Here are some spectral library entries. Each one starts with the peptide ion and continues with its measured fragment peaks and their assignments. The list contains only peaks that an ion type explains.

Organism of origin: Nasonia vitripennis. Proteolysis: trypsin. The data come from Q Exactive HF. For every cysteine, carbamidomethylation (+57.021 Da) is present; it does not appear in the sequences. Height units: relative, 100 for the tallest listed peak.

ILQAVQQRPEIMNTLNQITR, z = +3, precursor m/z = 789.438
172.109:4 = internal QA-CO
175.119:17 = y1
199.180:59 = a2
200.104:7 = internal QA
227.174:28 = b2
242.149:16 = internal LQ
276.167:4 = y2
299.173:8 = internal QAV
313.188:9 = internal LQA
355.233:24 = b3
412.253:6 = internal LQAV
426.267:14 = b4
631.356:21 = y5
744.436:10 = y6
793.423:15 = y13^2+
845.486:9 = y7
857.457:17 = y14^2+
912.486:7 = y15-H2O^2+
912.972:14 = y15-NH3^2+
921.483:62 = y15^2+
959.518:18 = y8
962.514:8 = y16-NH3^2+
971.022:56 = y16^2+
980.520:23 = b17-H2O^2+
1006.538:100 = y17^2+
1061.553:4 = y18-H2O^2+
1062.056:24 = y18-NH3^2+
1070.565:89 = y18^2+
1090.564:13 = y9
1127.110:14 = y19^2+
Est. probability: 0.98

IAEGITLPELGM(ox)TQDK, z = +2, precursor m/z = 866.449
129.102:16 = y1-H2O
147.113:5 = y1
157.133:9 = a2
185.128:19 = b2
201.087:5 = internal AE
215.140:5 = internal IT
254.149:7 = internal GIT-H2O
258.108:14 = internal AEG
272.160:6 = internal GIT
300.155:6 = internal EGI
314.171:6 = b3
343.198:12 = a4
371.192:28 = b4
390.202:9 = y3
456.283:17 = a5
484.277:6 = b5
491.247:6 = y4
517.747:5 = y9^2+
567.314:28 = b6-H2O
585.325:13 = b6
680.402:7 = b7-H2O
695.302:11 = y6
744.390:5 = y7-CH4SO
808.386:10 = y7
970.483:48 = y9-CH4SO
1016.469:6 = y9-H2O
1034.482:100 = y9
1083.570:8 = y10-CH4SO
1147.568:15 = y10
1184.616:16 = y11-CH4SO
1248.615:30 = y11
Est. probability: 0.99

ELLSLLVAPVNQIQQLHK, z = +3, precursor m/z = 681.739
147.112:19 = y1
169.097:9 = internal AP
169.133:16 = internal PV-CO
173.128:19 = internal LS-CO
183.112:15 = internal LS-H2O
185.164:19 = internal LV-CO
197.128:31 = internal PV
199.181:12 = internal LL-CO
201.123:36 = internal LS
213.159:22 = internal LV
215.139:92 = a2
225.123:17 = b2-H2O
227.175:17 = internal LL
243.133:61 = b2
284.168:13 = y2
296.197:20 = internal LLS-H2O
311.171:9 = internal PVN
314.207:39 = internal LLS
338.207:15 = b3-H2O
356.215:11 = b3
397.251:10 = y3
413.276:12 = internal SLLV
425.238:35 = b4-H2O
443.247:9 = b4
538.322:13 = b5-H2O
594.337:13 = y10-NH3^2+
602.842:100 = y10^2+
629.844:9 = y11-NH3^2+
638.361:63 = y11^2+
653.372:20 = y5
687.899:15 = y12^2+
744.435:10 = y13^2+
744.936:12 = y13^2+ isotope
766.455:19 = y6
894.511:11 = y7
991.539:20 = y8-NH3
1008.558:41 = y8
1107.616:12 = y9
1204.677:93 = y10
1275.721:31 = y11
1374.785:10 = y12
Est. probability: 0.99

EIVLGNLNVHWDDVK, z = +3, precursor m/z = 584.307
129.102:47 = y1-H2O
130.086:28 = y1-NH3
147.113:54 = y1
172.072:10 = internal GN
185.165:38 = internal IV-CO
209.140:10 = internal VH-CO
213.160:13 = internal IV
215.139:100 = a2
225.123:11 = b2-H2O
237.134:37 = internal VH
243.134:55 = b2
246.181:55 = y2
324.190:14 = b3-H2O
342.203:8 = b3
554.199:11 = internal HWDD
620.309:9 = y10^2+
640.311:12 = y11-NH3^2+
648.821:37 = y11^2+
662.311:21 = y5
696.850:9 = y12-NH3^2+
705.359:27 = y12^2+
799.373:32 = y6
835.458:28 = b8-H2O
898.439:13 = y7
1012.479:16 = y8
1296.632:11 = y11
Est. probability: 0.99

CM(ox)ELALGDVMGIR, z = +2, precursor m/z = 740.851
175.119:90 = y1
308.072:46 = b2
437.114:72 = b3
575.333:39 = y5
747.382:84 = y7
860.465:77 = y8
931.503:100 = y9
1044.585:44 = y10
1173.627:45 = y11
Est. probability: 0.99

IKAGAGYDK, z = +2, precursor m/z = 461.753
84.081:24 = imm(K-NH3)
86.097:24 = imm(L/I)
101.108:1 = imm(K)
129.102:100 = y1-H2O
130.086:10 = y1-NH3
136.076:8 = imm(Y)
147.113:17 = y1
242.186:5 = b2
262.140:4 = y2
313.226:1 = b3
396.697:4 = y8-NH3^2+
405.211:13 = y8^2+
425.203:1 = y3
453.238:1 = prec-NH3^2+
482.222:2 = y4
610.275:7 = y6
663.308:1 = y7-H2O
681.320:30 = y7
809.410:1 = y8
Est. probability: 0.99